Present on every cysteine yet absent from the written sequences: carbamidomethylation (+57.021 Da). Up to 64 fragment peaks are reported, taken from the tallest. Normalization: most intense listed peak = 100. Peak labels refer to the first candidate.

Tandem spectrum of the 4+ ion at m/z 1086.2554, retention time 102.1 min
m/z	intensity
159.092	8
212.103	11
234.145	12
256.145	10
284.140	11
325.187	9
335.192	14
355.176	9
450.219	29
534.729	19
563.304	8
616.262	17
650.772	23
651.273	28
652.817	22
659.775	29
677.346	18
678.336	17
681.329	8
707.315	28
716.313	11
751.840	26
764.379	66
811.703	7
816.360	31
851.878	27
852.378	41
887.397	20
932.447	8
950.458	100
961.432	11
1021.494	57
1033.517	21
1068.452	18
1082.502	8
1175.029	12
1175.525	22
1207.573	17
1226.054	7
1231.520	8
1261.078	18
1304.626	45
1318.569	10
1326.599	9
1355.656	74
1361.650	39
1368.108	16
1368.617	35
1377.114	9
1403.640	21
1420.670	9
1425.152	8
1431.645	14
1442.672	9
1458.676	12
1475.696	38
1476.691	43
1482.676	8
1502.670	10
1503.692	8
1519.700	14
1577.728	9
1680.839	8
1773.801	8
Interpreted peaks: -
Best candidate: not identified

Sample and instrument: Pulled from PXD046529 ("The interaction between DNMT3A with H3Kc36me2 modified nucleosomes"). Species sampled: Homo sapiens. The proteins underwent trypsin digestion. The instrument was Orbitrap Fusion Lumos.